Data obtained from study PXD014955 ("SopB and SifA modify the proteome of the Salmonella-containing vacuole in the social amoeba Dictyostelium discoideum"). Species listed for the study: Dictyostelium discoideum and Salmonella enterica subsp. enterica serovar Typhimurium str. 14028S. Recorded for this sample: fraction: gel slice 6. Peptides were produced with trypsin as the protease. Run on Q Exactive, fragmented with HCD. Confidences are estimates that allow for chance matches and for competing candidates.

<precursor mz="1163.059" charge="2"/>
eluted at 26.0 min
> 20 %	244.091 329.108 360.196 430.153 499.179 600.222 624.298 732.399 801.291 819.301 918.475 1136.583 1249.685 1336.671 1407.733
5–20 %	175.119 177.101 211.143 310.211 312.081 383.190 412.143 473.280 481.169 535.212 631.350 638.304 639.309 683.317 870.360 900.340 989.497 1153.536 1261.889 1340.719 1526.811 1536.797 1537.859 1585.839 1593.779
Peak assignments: {"y1": 175.119, "int(NE)": 244.091, "b3-NH3": 312.081, "b3": 329.108, "y3": 360.196, "b4-H2O": 412.143, "b4": 430.153, "y4": 473.280, "b5-H2O": 499.179, "b6-H2O": 600.222, "y6": 631.350, "y7": 732.399, "b8-H2O": 801.291, "b8": 819.301, "y8": 918.475, "y10": 1136.583, "y13": 1407.733}
Hits: {"[Formyl]-GNETSTNSVASIFAWTSALGQR": 0.90}
Mods: formylation on the N-terminus; Formula: C99H153N29O36; Calculated monoisotopic mass: 2324.1033 Da; Matched intensity: 63%; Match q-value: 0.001; Taxon: Dictyostelium discoideum; Observed mass: 2324.103 Da